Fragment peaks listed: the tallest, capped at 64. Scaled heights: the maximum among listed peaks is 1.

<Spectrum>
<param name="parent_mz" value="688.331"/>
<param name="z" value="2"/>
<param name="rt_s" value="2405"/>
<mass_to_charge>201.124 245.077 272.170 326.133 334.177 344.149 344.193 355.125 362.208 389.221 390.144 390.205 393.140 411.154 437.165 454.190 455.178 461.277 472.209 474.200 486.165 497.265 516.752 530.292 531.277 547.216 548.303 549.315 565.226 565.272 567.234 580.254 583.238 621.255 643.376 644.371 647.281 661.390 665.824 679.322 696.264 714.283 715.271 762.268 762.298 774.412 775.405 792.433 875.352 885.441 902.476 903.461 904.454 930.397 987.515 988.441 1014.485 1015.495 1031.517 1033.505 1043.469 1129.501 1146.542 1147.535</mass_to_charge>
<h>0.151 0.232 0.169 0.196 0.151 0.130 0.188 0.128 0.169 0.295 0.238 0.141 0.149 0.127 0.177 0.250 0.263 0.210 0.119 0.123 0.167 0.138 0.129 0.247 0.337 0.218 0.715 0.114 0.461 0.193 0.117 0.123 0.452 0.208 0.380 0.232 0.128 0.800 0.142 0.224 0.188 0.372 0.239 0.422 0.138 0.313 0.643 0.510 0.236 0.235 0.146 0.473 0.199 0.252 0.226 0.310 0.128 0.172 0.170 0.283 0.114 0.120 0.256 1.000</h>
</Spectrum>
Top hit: EVDEQ(-17.03)MLSVQSK
Match confidence: 55%
Alternatives: something unlisted [45%]
Assigned peaks: 362.208 (y3), 461.277 (y4), 548.303 (y5), 661.390 (y6), 792.433 (y7), 903.461 (y8), 516.752 (y9++), 1147.535 (y10), 344.149 (b3), 715.271 (b6), 344.193 (y3-H2O), 530.292 (y5-H2O), 531.277 (y5-NH3), 643.376 (y6-H2O), 644.371 (y6-NH3), 774.412 (y7-H2O), 775.405 (y7-NH3), 885.441 (y8-H2O), 1014.485 (y9-H2O), 1015.495 (y9-NH3), 1129.501 (y10-H2O), 565.272 (y10-H2O++), 326.133 (b3-H2O), 455.178 (b4-H2O), 201.124 (a2), 679.322 (prec-H2O++), 245.077 (int. DE)

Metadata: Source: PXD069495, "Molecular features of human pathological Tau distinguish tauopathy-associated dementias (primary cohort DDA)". The sample derives from Homo sapiens. Sample details: material: cerebral cortex; clinical group: chronic traumatic encephalopathy; extract: sarkosyl-insoluble fraction. Digestion enzyme: trypsin. Instrument used: timsTOF Pro.